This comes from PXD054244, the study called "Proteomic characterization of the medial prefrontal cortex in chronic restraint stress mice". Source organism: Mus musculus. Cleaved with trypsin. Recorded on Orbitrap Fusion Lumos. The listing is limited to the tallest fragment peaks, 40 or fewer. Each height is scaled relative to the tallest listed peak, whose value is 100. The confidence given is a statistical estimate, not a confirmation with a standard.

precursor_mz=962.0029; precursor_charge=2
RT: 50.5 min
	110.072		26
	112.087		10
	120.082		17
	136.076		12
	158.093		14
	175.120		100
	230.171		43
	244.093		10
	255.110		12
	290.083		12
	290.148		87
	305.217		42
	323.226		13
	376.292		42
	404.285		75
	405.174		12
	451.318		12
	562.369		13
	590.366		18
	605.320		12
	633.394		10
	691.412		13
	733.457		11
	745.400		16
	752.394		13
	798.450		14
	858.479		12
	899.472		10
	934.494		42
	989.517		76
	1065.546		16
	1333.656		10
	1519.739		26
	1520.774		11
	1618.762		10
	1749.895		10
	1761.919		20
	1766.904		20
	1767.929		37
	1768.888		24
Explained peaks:
ion	m/z
y(1)+ +R	175.120
y(2)+ +D	290.148
y(3)+ +D	405.174
y(6)+ +LQV	745.400
y(7)+ +I	858.479
y(8)+ +M	989.517
y(11)+ +TQD	1333.656
y(12)+ +W	1519.739
b(1)+ +[TMTpro]-V	404.285
b(2)+ +W	590.366
b(3)+ +T	691.412
b(5)+ +QD	934.494
b(6)+ +M	1065.546
y(1)-NH3+	158.093
a(1)+	376.292
a(2)+	562.369
internal QD	244.093
Imm-R-NH3	112.087
intact tag	305.217
Candidate: [TMTpro]-VWTQDMILQVDDR
Confidence: very high
Modified residues: a TMTpro tag on the N-terminus
Formula: C78[13C]7H136N20[15N]2O26S
Calculated mass: 1921.9892 Da
Mass error: +1.0 ppm
Share of listed intensity explained: 65%
Cleavages seen: 9 of 12
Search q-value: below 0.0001
From protein: Epidermal growth factor receptor kinase substrate 8 (Eps8, Q08509)
Taxon: Mus musculus